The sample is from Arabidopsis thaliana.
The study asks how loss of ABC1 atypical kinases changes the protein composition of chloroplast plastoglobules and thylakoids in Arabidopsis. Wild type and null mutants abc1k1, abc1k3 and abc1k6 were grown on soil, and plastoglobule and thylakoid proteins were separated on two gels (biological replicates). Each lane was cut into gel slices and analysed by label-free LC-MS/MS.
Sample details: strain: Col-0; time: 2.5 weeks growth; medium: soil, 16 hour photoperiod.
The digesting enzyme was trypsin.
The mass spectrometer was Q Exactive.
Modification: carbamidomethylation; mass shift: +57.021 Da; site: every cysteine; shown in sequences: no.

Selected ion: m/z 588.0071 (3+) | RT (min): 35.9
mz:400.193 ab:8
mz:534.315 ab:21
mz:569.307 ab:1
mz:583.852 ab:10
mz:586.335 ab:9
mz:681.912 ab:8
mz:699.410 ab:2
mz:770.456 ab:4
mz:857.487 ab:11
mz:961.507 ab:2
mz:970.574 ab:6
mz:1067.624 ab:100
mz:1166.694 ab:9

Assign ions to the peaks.
ion	m/z
y5	586.34
y6	699.41
y7	770.46
y8	857.49
y9	970.57
y10	1067.62
y10²⁺	534.32
y11	1166.69
y11²⁺	583.85
y13²⁺	681.91
b3	400.19
y5-NH3	569.31

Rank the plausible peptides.
NWVPVVPLSALPKGER
Certainty: very strong